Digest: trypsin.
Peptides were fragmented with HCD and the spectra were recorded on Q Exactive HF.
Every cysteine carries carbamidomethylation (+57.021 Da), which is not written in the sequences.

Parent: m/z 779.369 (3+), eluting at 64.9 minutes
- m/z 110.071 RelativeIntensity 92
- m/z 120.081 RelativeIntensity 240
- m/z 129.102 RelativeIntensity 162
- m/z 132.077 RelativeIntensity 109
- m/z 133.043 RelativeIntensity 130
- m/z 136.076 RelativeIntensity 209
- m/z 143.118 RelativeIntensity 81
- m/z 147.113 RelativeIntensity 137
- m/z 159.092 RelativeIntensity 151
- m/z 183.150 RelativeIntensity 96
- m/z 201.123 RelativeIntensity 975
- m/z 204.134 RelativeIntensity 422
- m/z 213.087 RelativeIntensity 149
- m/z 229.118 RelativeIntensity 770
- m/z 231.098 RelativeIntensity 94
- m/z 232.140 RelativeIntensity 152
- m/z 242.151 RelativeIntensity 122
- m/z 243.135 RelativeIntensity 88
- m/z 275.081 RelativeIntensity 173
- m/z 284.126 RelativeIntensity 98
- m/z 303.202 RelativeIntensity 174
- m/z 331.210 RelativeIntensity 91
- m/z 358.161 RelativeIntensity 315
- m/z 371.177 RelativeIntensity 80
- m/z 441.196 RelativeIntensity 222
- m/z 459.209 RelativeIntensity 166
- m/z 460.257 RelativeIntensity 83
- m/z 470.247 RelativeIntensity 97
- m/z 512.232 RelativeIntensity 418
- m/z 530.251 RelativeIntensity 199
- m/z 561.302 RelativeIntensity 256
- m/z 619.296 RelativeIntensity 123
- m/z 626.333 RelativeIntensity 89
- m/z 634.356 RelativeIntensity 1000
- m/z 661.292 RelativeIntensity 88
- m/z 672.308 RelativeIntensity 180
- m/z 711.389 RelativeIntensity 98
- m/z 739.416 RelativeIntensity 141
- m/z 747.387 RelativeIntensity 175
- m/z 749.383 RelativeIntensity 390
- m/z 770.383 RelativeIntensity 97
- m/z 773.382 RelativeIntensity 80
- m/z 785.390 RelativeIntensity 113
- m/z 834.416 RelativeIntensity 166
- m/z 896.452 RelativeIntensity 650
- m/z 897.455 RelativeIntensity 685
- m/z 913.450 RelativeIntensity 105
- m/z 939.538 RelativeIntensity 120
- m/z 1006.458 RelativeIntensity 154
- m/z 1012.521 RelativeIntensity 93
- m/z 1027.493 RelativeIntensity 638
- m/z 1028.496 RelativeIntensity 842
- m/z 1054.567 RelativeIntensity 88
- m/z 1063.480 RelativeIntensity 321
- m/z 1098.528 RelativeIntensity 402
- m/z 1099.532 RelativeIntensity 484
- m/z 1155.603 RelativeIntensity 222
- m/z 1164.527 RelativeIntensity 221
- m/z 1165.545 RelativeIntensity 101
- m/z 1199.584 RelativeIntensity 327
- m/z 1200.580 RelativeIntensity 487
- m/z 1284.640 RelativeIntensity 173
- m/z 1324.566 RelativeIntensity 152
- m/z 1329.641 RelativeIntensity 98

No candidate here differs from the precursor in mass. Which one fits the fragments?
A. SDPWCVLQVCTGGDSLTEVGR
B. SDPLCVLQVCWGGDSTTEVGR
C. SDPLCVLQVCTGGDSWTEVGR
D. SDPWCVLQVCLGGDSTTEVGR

The answer is C, SDPLCVLQVCTGGDSWTEVGR. For the b and y ions, the match counts are 4 for A, 11 for B, 14 for C and 5 for D.

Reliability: 90%
Explained peaks: 133.043 immonium C(cam) | 159.092 immonium W | 232.140 y2 | 331.210 y3 | 460.257 y4 | 561.302 y5 | 672.308 b6 | 747.387 y6 | 785.390 b7 | 834.416 y7 | 913.450 b8 | 1006.458 y9 | 1012.521 b9 | 1063.480 y10 | 1164.527 y11 | 1324.566 y12
Another precursor seems to contribute: DLETAMFDPSFVGK (2+), giving 147.113 y1 | 204.134 y2 | 229.118 b2 | 303.202 y3 | 358.161 b3 | 459.209 b4 | 530.251 b5 | 634.356 y6 | 661.292 b6 | 749.383 y7 | 896.452 y8 | 1027.493 y9 | 1098.528 y10 | 1199.584 y11